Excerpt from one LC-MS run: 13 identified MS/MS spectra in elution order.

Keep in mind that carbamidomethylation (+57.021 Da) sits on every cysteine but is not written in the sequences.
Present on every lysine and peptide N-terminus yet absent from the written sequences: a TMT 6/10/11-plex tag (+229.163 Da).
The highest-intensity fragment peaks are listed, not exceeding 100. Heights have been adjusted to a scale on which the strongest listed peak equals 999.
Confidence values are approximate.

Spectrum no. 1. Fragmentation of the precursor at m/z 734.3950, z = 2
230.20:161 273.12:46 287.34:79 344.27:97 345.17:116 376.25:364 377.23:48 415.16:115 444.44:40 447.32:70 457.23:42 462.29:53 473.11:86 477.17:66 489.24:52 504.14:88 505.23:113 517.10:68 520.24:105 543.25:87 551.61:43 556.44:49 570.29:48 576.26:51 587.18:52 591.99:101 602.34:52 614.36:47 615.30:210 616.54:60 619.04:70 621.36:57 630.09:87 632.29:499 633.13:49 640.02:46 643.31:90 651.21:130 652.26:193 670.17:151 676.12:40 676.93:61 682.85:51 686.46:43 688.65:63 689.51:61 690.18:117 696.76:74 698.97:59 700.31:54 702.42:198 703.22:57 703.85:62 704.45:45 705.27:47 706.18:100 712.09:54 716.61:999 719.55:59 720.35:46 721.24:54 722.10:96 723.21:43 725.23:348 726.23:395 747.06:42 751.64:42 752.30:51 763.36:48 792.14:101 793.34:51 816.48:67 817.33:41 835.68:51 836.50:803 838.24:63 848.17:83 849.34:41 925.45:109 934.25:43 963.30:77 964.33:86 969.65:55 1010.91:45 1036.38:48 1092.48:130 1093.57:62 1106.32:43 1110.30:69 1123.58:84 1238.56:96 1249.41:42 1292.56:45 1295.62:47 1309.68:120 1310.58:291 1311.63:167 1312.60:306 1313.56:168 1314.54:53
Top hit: GGAQSGEFEK
Confidence: 0.90
Could also be: DQFTDQQK, 0.05
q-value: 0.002 | From protein: Adenomatous polyposis coli protein (APC, P25054) | Neutral mass: 1466.775 Da | Order taken from the database: G1-G2, S5-E7
Peak annotations under the best match: b2 = 344.27; y1 = 376.25; y1 13C = 377.23; b3 = 415.16; y2 = 505.23; b4 = 543.25; a5 = 602.34; y3 = 652.26; p-H2O++ = 725.23; p-NH3++ = 726.23; y4-H2O = 763.36; b7 = 816.48; b7 13C = 817.33; y6 = 925.45; b9 = 1092.48; b9 13C = 1093.57

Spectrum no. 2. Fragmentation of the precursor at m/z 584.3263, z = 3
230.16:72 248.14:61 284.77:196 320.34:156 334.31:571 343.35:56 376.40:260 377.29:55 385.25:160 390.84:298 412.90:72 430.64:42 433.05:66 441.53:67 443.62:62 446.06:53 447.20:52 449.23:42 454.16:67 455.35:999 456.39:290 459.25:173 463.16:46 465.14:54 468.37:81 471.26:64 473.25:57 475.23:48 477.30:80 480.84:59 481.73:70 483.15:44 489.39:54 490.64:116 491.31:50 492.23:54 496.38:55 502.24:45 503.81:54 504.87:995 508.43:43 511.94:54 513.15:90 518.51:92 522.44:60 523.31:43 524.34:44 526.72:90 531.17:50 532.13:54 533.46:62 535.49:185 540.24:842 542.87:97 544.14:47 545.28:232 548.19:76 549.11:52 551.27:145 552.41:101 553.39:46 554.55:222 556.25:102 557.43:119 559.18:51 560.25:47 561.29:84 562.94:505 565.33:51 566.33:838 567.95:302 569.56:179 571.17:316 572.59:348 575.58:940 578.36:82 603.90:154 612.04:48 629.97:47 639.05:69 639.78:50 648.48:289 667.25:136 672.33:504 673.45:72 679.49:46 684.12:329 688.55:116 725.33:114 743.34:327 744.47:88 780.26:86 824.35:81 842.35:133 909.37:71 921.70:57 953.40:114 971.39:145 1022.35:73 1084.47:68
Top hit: SHNVIEVATDAPLR
Confidence: 0.99
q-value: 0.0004 | From protein: PH domain leucine-rich repeat-containing protein phosphatase 1 (PHLPP1, O60346) | Neutral mass: 1749.957 Da | Order taken from the database: S1-H2, P12-R14
Peak annotations: b3++ = 284.77; b4++ = 334.31; y3 = 385.25; b5++ = 390.84; b2 = 454.16; b6++ = 455.35; b7++ = 504.87; a3 or b8++ = 540.24; y10++ = 542.87; b3-NH3 = 551.27; y5 = 571.17; p-H2O+++ = 578.36; b10++ = 648.48; b4 = 667.25; y6 = 672.33; y6 13C = 673.45; b11++ = 684.12; y7 = 743.34; y7 13C = 744.47; y8 = 842.35; b6 = 909.37; y9 = 971.39; y10 = 1084.47

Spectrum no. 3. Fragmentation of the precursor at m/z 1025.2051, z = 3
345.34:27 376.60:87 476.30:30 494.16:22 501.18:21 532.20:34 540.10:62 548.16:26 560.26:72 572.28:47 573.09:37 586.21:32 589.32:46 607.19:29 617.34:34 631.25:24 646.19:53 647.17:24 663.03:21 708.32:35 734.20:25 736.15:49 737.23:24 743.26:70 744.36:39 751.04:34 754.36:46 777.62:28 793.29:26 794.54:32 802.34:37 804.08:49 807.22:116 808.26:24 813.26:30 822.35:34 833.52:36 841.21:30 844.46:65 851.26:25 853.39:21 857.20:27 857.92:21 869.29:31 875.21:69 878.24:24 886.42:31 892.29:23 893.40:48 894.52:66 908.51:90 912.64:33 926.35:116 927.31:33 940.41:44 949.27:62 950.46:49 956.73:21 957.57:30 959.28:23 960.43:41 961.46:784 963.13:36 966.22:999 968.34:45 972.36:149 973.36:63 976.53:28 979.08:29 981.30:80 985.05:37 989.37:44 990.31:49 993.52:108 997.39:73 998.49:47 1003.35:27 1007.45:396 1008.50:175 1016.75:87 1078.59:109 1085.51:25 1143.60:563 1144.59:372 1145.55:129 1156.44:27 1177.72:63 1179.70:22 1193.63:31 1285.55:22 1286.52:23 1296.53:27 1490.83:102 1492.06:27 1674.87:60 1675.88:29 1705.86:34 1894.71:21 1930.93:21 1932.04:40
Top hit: VDSDSSKPPETLTDPPGVCQEK
Confidence: 0.98
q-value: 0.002 | From protein: Protein PRRC2C (PRRC2C, Q9Y520) | Neutral mass: 3072.593 Da | Order taken from the database: V1-K7, P8-T13, P15-K22
Peak annotations: b13++ = 908.51; b14++ = 966.22; y8 = 1143.60; y8 13C = 1144.59; b7 = 1177.72; b14 = 1930.93

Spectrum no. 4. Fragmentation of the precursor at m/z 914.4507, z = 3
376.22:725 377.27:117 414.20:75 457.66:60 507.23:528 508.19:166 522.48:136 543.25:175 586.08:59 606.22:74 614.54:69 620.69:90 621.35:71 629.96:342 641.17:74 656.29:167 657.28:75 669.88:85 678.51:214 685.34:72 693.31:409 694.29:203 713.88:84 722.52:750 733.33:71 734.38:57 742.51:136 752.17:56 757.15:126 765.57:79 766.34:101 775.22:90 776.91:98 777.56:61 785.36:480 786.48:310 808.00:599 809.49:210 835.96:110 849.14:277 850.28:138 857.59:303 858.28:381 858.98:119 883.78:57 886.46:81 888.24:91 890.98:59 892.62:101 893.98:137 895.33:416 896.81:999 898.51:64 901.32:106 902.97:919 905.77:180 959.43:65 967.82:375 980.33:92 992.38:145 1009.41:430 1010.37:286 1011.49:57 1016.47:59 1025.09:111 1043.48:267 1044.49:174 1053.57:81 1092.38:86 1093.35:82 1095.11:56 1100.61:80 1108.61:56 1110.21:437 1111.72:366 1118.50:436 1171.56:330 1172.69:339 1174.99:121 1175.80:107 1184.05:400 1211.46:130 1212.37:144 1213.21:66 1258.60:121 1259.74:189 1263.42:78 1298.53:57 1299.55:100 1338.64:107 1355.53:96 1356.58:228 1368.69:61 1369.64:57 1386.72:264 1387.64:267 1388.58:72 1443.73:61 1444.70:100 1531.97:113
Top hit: IAELEEEQSQGSTTNSDWMK
Confidence: 0.99
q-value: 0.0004 | From protein: Microtubule-associated protein 1B (MAP1B, P46821) | Neutral mass: 2740.330 Da | Order taken from the database: I1-A2, E6-Q8
Peak annotations: y1 = 376.22; y1 13C = 377.27; b2 = 414.20; y2 = 507.23; y2 13C = 508.19; b3 = 543.25; y8++ = 606.22; b4 = 656.29; b4 13C = 657.28; y10++ = 678.51; y3 = 693.31; y3 13C = 694.29; b11++ = 722.52; y11-H2O++ = 733.33; y11++ = 742.51; b12++ = 766.34; y12-H2O++ = 776.91; b5 = 785.36; b5 13C = 786.48; a6 = 886.46; y5 = 895.33; b16++ = 967.82; y6-NH3 = 992.38; y6 = 1009.41; y6 13C = 1010.37; b17++ = 1025.09; b7 or y16++ = 1043.48; b18++ = 1118.50; b8 = 1171.56; y8 = 1211.46; b9 = 1258.60; y9 = 1298.53; y10 = 1355.53; b10-H2O = 1368.69; b10 = 1386.72; b10 13C = 1387.64; b11 = 1443.73

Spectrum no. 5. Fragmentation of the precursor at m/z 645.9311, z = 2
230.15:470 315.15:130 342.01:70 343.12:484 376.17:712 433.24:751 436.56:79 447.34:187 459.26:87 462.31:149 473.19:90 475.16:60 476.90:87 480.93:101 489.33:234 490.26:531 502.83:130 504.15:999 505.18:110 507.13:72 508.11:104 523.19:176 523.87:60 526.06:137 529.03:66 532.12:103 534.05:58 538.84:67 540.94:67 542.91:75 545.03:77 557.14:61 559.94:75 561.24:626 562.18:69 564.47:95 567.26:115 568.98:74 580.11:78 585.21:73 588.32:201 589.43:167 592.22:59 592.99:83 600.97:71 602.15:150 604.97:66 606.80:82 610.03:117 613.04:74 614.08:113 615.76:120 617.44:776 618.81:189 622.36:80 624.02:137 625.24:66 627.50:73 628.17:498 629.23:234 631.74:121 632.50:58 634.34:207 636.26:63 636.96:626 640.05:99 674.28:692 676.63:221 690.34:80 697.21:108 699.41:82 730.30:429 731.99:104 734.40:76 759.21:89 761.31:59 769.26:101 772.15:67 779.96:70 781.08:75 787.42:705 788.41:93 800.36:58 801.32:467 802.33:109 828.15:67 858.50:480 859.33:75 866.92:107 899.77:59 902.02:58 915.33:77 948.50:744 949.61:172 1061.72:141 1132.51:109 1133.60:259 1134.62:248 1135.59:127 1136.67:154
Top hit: IFALLAGK
Confidence: 0.90
Neutral mass: 1289.848 Da | Order taken from the database: none
Peak annotations: a1 = 315.15; b1 = 343.12; y1 = 376.17; y2 = 433.24; a2 = 462.31; b2 = 490.26; y3 = 504.15; y3 13C = 505.18; b3 = 561.24; b3 13C = 562.18; y4 = 617.44; p-H2O++ = 636.96; b4 = 674.28; y5 = 730.30; b5 = 787.42; b5 13C = 788.41; y6 = 801.32; y6 13C = 802.33; b6 = 858.50; b6 13C = 859.33; y7 = 948.50; y7 13C = 949.61

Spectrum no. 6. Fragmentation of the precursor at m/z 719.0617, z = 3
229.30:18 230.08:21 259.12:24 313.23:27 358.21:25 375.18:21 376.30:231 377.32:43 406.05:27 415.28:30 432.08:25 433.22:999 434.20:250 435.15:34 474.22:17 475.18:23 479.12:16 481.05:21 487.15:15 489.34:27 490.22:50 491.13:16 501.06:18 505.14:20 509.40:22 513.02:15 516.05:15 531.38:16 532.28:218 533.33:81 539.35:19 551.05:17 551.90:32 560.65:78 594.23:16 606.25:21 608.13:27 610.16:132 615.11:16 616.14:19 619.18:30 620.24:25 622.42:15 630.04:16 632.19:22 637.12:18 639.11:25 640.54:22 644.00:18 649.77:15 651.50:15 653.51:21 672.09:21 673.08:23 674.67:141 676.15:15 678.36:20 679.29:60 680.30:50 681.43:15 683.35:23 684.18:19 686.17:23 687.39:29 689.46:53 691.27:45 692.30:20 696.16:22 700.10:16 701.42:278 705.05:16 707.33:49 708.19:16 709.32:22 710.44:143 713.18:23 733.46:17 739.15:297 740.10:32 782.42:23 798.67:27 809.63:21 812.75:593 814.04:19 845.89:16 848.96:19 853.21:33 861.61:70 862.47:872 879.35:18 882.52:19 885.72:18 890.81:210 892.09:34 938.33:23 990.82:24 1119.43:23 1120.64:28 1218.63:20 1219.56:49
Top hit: VQYLEQEVEEFVGK
Confidence: 0.99
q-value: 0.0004 | From protein: BAG family molecular chaperone regulator 4 (BAG4, O95429) | Neutral mass: 2154.163 Da | Order taken from the database: V1-E5, Q6-E7
Peak annotations: y1-H2O = 358.21; y1 = 376.30; y1 13C = 377.32; y2 = 433.22; y2 13C = 434.20; y3 = 532.28; y3 13C = 533.33; b8++ = 610.16; b9++ = 674.67; y4 = 679.29; b10++ = 739.15; b11++ = 812.75; b5 = 862.47; b13++ = 890.81; b7 = 1119.43; b8 = 1218.63

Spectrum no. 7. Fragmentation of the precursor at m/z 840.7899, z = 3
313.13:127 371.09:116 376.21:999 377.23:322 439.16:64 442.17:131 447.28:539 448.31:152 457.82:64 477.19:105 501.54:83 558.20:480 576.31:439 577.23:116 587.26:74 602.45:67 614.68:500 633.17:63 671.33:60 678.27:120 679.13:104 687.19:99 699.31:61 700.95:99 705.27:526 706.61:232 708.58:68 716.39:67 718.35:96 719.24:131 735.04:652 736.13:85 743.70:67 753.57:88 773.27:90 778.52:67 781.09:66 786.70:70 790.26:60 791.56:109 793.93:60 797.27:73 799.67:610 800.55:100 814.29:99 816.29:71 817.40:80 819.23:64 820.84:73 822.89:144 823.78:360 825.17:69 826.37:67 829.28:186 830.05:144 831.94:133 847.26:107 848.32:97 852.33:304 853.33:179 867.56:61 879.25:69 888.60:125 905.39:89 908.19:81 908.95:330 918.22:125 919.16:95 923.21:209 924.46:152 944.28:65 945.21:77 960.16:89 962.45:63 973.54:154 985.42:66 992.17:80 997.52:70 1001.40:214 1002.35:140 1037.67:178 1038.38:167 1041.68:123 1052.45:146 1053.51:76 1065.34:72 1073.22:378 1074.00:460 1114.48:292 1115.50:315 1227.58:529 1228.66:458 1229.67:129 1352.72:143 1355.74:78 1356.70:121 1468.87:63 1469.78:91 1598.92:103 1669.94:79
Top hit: DLEDADLLIQLEAFEEAK
Confidence: 0.99
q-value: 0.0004 | From protein: Inverted formin-2 (INF2, Q27J81) | Neutral mass: 2519.348 Da | Order taken from the database: D1-E3, D4-A5
Peak annotations: y1 = 376.21; y1 13C = 377.23; y2 = 447.28; y2 13C = 448.31; y3 = 576.31; y3 13C = 577.23; b3 = 587.26; b9++ = 614.68; b10++ = 678.27; y4 = 705.27; b11++ = 735.04; b5 = 773.27; b12-H2O++ = 790.26; b12++ = 799.67; y12++ = 817.40; y5 = 852.33; y5 13C = 853.33; y6-H2O = 905.39; b14++ = 908.95; b7 = 1001.40; b7 13C = 1002.35; b16++ = 1037.67; y7 = 1052.45; y7 13C = 1053.51; b17++ = 1073.22; b8 = 1114.48; b9 = 1227.58; b9 13C = 1228.66; b10 = 1355.74

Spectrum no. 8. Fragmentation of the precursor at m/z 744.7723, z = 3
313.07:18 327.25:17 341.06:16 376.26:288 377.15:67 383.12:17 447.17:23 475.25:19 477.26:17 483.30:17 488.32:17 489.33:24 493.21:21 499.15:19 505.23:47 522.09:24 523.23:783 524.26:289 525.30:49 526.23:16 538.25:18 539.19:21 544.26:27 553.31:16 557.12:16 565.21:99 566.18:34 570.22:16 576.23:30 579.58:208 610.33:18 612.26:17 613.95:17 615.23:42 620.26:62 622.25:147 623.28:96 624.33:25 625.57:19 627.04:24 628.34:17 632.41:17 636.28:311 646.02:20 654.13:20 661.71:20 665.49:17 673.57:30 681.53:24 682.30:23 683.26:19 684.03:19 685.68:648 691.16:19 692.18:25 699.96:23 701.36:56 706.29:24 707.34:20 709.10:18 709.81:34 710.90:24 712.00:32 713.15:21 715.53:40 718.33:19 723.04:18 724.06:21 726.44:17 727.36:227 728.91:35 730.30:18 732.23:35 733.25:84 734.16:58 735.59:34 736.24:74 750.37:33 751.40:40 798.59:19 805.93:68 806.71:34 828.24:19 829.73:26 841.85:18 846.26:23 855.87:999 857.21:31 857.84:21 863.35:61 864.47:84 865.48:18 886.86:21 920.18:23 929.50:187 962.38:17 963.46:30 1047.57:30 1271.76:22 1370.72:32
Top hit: MGFPPGAAQALVLQVFK
Confidence: 0.99
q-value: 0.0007 | From protein: NudC domain-containing protein 3 (NUDCD3, Q8IVD9) | Neutral mass: 2231.295 Da | Order taken from the database: M1-F3, P4-A7, A8-A10
Peak annotations: y1 = 376.26; y1 13C = 377.15; y2-H2O = 505.23; y2 = 523.23; y2 13C = 524.26; b3 = 565.21; b3 13C = 566.18; b10++ = 579.58; y3 = 622.25; b11++ = 636.28; y10++ = 673.57; b12++ = 685.68; y4-NH3 or b13-H2O++ = 733.25; y4 = 750.37; b14++ = 805.93; b15++ = 855.87; y5 = 863.35; b16++ = 929.50

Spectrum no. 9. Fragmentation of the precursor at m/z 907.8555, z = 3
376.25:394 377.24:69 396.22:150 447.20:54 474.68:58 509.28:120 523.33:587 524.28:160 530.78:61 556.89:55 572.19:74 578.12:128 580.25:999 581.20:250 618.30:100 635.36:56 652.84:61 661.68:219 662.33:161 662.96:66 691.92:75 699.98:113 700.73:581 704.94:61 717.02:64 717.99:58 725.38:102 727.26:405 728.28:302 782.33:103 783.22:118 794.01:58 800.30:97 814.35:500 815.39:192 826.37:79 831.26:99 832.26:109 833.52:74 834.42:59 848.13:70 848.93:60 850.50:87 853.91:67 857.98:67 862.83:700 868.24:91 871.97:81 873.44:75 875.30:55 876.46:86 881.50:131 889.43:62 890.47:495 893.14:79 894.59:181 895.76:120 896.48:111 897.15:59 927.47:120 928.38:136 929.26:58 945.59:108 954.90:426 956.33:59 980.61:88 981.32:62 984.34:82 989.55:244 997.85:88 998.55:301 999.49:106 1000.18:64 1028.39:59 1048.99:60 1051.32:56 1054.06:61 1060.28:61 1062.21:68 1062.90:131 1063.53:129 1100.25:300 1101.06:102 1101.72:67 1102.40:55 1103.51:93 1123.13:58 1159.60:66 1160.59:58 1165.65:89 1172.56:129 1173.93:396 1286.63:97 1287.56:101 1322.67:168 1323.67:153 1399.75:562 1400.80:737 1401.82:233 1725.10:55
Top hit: QIFNVNNLNLPQVALSFGFK
Confidence: 0.99
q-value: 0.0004 | From protein: ATP-dependent RNA helicase DDX18 (DDX18, Q9NVP1) | Neutral mass: 2720.545 Da | Order taken from the database: Q1-F3, N4-N7, P11-V13
Peak annotations: y1 = 376.25; y1 13C = 377.24; y2 = 523.33; y2 13C = 524.28; y3 = 580.25; y3 13C = 581.20; b3 = 618.30; y10-H2O++ = 652.84; y10++ = 661.68; b10++ = 700.73; y4 = 727.26; y5 = 814.35; y5 13C = 815.39; y13++ = 832.26; b13++ = 862.83; y6 = 927.47; b6-NH3 = 928.38; b6-NH3 13C = 929.26; b15-H2O++ or b6 = 945.59; b15++ = 954.90; y7-H2O = 980.61; b16++ = 997.85; y7 = 998.55; y7 13C = 999.49; b18++ = 1100.25; b8 = 1172.56; b19++ = 1173.93; b9 = 1286.63; y10 = 1322.67; y10 13C = 1323.67; b10 = 1399.75

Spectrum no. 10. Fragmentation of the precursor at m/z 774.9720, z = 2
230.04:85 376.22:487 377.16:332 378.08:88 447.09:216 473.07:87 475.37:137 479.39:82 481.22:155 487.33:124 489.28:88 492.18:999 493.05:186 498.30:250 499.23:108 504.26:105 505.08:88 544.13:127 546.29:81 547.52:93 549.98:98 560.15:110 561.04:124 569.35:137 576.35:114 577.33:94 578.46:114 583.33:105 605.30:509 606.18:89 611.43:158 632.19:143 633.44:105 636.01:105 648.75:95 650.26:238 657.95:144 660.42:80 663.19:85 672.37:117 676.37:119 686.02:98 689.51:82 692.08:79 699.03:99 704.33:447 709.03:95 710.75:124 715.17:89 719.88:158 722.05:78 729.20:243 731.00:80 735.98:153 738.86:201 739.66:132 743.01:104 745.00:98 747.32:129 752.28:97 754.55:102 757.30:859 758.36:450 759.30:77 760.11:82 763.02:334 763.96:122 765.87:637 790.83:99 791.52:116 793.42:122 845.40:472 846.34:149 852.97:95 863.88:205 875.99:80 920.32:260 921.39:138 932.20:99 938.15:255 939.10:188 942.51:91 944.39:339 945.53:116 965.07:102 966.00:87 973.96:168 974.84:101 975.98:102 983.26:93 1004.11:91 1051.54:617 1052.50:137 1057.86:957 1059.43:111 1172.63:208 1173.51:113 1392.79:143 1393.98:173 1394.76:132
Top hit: FDLVSFIPLLR
Confidence: 0.99
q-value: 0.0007 | From protein: Protein VAC14 homolog (VAC14, Q08AM6) | Neutral mass: 1547.929 Da | Order taken from the database: S5-F6, P8-R11
Peak annotations: y4-NH3 = 481.22; b2 = 492.18; b2 13C = 493.05; y4 = 498.30; y4 13C = 499.23; b3 = 605.30; b3 13C = 606.18; y5 = 611.43; a4 = 676.37; b4 = 704.33; p-H2O++ = 765.87; y7 = 845.40; y7 13C = 846.34; y8 = 944.39; y8 13C = 945.53; b7 = 1051.54; b7 13C = 1052.50; y10 = 1172.63; y10 13C = 1173.51

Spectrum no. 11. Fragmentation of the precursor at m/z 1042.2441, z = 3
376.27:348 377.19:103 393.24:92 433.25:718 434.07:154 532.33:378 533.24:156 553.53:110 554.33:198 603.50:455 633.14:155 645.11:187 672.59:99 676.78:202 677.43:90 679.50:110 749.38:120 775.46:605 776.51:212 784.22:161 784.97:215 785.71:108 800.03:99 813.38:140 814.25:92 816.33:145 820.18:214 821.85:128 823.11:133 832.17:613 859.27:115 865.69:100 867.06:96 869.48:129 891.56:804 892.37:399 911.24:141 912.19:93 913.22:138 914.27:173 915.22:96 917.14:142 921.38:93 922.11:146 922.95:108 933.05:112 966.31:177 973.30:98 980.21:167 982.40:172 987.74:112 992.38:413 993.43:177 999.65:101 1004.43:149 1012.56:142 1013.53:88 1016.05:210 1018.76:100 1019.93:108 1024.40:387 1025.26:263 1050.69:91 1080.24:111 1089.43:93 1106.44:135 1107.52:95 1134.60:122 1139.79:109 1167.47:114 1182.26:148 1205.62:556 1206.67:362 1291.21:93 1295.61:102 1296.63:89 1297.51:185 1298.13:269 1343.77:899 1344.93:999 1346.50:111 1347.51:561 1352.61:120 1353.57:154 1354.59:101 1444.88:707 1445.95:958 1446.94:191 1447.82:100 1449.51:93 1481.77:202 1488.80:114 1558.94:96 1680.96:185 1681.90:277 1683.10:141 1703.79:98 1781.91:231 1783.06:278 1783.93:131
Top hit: YVWAATAGGVFQSITPIEIDMIVGK
Confidence: 0.99
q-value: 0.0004 | From protein: Profilin-2 (PFN2, P35080) | Neutral mass: 3123.710 Da | Order taken from the database: V2-A4, A5-T6, G8-V10, S13-I14, P16-E18, I19-D20, M21-I22
Peak annotations: y1 = 376.27; y1 13C = 377.19; b1 = 393.24; y2 = 433.25; y2 13C = 434.07; y3 = 532.33; y3 13C = 533.24; b10++ = 603.50; y10++ = 672.59; b4 = 749.38; b13-H2O++ = 775.46; y5 = 776.51; y13++ = 823.11; b14-H2O++ = 832.17; y6 or b15++ = 891.56; b6 = 921.38; b7 = 992.38; b7 13C = 993.43; y7 = 1004.43; b10 = 1205.62; b10 13C = 1206.67; y10 = 1343.77; b11 = 1352.61; y11 = 1444.88; b14 = 1680.96; b15 = 1781.91; b15 13C = 1783.06

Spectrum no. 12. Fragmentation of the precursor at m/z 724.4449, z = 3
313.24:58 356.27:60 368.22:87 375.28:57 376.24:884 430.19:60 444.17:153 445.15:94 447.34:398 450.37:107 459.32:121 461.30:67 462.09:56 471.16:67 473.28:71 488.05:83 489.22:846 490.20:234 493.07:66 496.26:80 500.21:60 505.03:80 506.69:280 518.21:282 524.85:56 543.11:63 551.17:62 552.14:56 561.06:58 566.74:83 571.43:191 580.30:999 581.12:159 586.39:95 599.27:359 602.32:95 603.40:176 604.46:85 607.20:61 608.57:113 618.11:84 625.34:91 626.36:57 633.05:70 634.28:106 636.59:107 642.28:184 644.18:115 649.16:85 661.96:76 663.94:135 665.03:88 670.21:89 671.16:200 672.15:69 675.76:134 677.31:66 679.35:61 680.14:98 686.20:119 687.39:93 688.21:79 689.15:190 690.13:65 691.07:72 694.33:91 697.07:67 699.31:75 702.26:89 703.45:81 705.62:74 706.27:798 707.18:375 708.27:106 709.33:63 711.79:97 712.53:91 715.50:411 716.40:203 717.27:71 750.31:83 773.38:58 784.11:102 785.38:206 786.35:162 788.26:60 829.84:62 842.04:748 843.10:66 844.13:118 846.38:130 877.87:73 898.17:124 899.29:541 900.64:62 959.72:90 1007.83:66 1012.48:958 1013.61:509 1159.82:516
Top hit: ITLNDLIPAFQNLLK
Confidence: 0.99
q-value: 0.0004 | From protein: Serine/threonine-protein phosphatase 2A 65 kDa regulatory subunit A beta isoform (PPP2R1B, P30154) | Neutral mass: 2170.313 Da | Order taken from the database: I1-T2, L3-N4, D5-L6, P8-N12
Peak annotations: y1 = 376.24; b2 = 444.17; y2 = 489.22; y2 13C = 490.20; b7++ = 506.69; y8++ = 580.30; y3 = 602.32; b4 = 671.16; b4 13C = 672.15; y4-NH3 = 699.31; b12++ = 785.38; b13++ = 842.04; b6 = 899.29; b7 = 1012.48; b7 13C = 1013.61; y8 = 1159.82

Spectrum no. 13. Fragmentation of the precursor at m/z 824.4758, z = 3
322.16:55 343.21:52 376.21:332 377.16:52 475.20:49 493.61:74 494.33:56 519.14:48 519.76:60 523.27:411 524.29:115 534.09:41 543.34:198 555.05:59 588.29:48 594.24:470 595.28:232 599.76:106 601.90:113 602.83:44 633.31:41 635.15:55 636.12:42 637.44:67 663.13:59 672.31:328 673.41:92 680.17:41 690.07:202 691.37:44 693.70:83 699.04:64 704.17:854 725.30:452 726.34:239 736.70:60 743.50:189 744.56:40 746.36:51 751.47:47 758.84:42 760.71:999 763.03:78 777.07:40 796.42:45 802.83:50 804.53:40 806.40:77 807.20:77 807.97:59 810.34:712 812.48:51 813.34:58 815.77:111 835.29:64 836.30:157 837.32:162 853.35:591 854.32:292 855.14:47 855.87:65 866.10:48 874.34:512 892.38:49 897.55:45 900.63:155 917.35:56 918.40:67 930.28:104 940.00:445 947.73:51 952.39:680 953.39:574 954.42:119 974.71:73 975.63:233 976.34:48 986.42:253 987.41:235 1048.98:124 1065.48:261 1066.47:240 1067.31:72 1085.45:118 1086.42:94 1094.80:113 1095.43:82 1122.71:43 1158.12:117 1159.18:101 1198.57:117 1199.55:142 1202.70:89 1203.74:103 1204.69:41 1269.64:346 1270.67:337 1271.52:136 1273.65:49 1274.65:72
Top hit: ITLDAQDVLAHLVQMAFK
Confidence: 0.99
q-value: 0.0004 | From protein: Afadin (AFDN, P55196) | Neutral mass: 2470.406 Da | Order taken from the database: T2-D4, A5-D7
Peak annotations: b1 = 343.21; y1 = 376.21; y1 13C = 377.16; y2 = 523.27; y2 13C = 524.29; b8++ = 543.34; y3 = 594.24; y3 13C = 595.28; b9++ = 599.76; y8++ = 601.90; y9++ = 637.44; b4 = 672.31; b4 13C = 673.41; y10++ = 693.70; b11++ = 704.17; y4 = 725.30; y4 13C = 726.34; y11++ = 743.50; b12++ = 760.71; b13++ = 810.34; y5-NH3 = 836.30; y5 = 853.35; y5 13C = 854.32; b14++ = 874.34; y14++ = 900.63; b15++ = 940.00; y6 = 952.39; b7 = 986.42; b17++ = 1048.98; y7 = 1065.48; b8 = 1085.45; b8 13C = 1086.42; b9 = 1198.57; y8 = 1202.70; b10 = 1269.64; b10 13C = 1270.67; y9 = 1273.65

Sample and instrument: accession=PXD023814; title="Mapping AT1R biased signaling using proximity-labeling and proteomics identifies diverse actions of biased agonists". Sample species: Homo sapiens. The proteins underwent trypsin digestion. Fragmentation: CID. Fragment tolerance: 0.5 m/z.